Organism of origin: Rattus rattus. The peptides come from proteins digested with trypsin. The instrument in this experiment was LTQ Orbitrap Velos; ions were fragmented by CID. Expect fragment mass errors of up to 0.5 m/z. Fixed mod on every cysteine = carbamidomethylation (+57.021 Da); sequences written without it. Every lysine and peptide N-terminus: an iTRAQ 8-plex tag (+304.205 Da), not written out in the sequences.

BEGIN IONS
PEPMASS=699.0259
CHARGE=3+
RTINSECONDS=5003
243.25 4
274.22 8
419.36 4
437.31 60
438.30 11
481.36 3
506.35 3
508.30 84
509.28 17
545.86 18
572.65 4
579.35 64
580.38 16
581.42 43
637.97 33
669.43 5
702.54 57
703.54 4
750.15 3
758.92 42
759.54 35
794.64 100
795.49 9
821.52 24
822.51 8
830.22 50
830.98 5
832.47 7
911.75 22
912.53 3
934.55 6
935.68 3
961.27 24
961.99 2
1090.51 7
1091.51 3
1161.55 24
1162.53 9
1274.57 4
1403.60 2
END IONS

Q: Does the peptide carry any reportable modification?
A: No.

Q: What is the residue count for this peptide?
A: Length: 15 residues.

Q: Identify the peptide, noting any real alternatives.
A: {"NSYYEEALELAAYVR": "99%"}

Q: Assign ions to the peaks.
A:
274.22 → y2
437.31 → y3
508.30 → y4
579.35 → y5
821.52 → y7
934.55 → y8
506.35 → b2
669.43 → b3
832.47 → b4
481.36 → b5 2+
1090.51 → b6
545.86 → b6 2+
1161.55 → b7
581.42 → b7 2+
1274.57 → b8
637.97 → b8 2+
1403.60 → b9
702.54 → b9 2+
758.92 → b10 2+
794.64 → b11 2+
830.22 → b12 2+
911.75 → b13 2+
961.27 → b14 2+
438.30 → y3 isotope
509.28 → y4 isotope
580.38 → y5 isotope
822.51 → y7 isotope
935.68 → y8 isotope
1091.51 → b6 isotope
1162.53 → b7 isotope

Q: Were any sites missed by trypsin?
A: It has none.

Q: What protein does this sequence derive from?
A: Conserved oligomeric Golgi complex subunit 8 (Cog8, A6IYY8, Rattus norvegicus), residues 174 to 188; it is shared, with other genes numbering 1.